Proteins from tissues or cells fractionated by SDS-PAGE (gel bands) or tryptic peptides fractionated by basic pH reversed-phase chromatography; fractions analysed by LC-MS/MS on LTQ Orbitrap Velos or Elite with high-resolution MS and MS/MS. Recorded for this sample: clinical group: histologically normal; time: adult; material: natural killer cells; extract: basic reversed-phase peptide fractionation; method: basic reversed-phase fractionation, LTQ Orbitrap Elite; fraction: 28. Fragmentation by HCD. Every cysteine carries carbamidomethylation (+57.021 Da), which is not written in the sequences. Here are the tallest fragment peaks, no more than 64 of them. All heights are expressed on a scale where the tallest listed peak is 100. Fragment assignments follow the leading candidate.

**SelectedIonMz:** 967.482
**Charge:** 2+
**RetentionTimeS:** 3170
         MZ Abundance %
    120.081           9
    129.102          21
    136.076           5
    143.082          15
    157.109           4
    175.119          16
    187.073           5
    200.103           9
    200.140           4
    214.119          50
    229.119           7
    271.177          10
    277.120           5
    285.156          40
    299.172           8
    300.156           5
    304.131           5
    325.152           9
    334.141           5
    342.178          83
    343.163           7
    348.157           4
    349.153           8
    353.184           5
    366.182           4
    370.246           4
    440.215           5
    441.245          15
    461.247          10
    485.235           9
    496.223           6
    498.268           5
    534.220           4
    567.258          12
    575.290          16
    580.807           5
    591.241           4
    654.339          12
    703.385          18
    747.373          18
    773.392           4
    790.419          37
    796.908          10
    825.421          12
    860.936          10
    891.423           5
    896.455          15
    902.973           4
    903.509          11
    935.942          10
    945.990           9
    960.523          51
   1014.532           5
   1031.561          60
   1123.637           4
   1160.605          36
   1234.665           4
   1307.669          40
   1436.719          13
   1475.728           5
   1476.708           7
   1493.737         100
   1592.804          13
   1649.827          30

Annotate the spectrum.
y1 (175.119) | y4 (461.247) | y5 (575.290) | y6 (703.385) | y7 (790.419) | y8 (903.509) | y9 (960.523) | y10 (1031.561) | y11 (1160.605) | y11++ (580.807) | y12 (1307.669) | y12++ (654.339) | y13 (1436.719) | y14 (1493.737) | y14++ (747.373) | y15 (1592.804) | y15++ (796.908) | y16 (1649.827) | y16++ (825.421) | y17++ (860.936) | y18++ (896.455) | b1 (143.082) | b2 (214.119) | b3 (285.156) | b4 (342.178) | b5 (441.245) | b6 (498.268) | y1-H2O (157.109) | y7-NH3 (773.392) | y10-NH3 (1014.532) | y14-H2O (1475.728) | y14-NH3 (1476.708) | int GE (187.073) | int AAG (200.103) | int EF (277.120) | int AAGV (299.172) | int GEF (334.141) | int GVGE (343.163) | int FEA (348.157) | imm. F (120.081)

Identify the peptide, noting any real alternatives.
1) [Carbamyl]-VAAGVGEFEAGISKNGQTR (prob. 90%)